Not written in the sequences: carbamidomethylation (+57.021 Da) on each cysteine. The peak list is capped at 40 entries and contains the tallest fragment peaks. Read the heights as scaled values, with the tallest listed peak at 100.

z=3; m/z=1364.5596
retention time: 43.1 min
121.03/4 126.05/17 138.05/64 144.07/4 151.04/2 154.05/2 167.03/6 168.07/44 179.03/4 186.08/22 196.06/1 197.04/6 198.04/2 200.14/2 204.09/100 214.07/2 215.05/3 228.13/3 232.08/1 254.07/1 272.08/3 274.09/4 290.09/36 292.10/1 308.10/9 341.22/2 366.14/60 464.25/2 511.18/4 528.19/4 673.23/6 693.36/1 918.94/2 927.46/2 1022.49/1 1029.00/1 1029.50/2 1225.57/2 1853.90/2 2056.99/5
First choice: NLINDYVSNQTQGM[Oxidation]IK carrying about 2238 Da of N-glycan of unsettled composition
Estimated probability: 0.90
Labelled peaks: y4+ 464.25; y6+ 693.36; y9+ 1022.49; b2+ 228.13; b3+ 341.22; a2+ 200.14; oxonium HexNAc fragment 138.05; oxonium HexNAc fragment 144.07; oxonium HexNAc-2H2O 168.07; oxonium HexNAc-H2O 186.08; oxonium HexNAc 204.09; oxonium NeuAc-H2O 274.09; oxonium NeuAc 292.10; oxonium HexHexNAc 366.14; oxonium Hex2HexNAc 528.19; Y0++ 927.46; Y1++ 1029.00; Y0+ 1853.90; Y1+ 2056.99; Y1++ isotope 1029.50

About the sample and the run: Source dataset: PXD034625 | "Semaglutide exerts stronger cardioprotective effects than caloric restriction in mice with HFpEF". Sample: Mus musculus. Digestion protease: trypsin. Fragmentation technique: HCD.